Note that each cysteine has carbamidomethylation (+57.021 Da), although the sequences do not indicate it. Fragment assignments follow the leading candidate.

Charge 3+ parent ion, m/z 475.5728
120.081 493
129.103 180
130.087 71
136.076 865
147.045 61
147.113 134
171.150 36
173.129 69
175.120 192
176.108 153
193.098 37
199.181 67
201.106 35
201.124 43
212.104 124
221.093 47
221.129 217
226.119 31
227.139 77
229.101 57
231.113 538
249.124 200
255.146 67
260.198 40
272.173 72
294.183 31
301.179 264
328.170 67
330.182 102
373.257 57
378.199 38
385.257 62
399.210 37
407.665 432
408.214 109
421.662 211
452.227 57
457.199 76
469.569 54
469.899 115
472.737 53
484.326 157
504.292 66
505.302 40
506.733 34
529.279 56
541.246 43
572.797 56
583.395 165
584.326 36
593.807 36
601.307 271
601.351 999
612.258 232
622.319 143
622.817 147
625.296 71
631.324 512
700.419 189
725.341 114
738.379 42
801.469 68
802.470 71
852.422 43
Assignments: F immonium (120.081); Y immonium (136.076); y1 (175.120); a2 (193.098); b2 (221.093); y2-NH3 (255.146); y2 (272.173); y3 (385.257); b7^2 (421.662); parent-H2O^3 (469.569); parent-NH3^3 (469.899); y8^2 (472.737); y4 (484.326); y9^2 (529.279); y5 (583.395); y10-H2O^2 (593.807); y11-H2O^2 (622.319); y11-NH3^2 (622.817); y11^2 (631.324)
Ranking:
* YGFIEGHVVIPR plus a calcium ion in place of two protons (+37.947 Da), site not determined (prob. 0.90)
Species: Homo sapiens

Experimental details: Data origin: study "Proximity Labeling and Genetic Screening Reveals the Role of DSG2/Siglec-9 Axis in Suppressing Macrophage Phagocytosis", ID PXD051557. Organism(s): Homo sapiens. The sample: strain: A375 melanoma cell line; material: cells; extract: streptavidin enrichment of biotinylated proteins. Digested with trypsin. The fragmentation method was HCD, and the measurements were made on Q Exactive.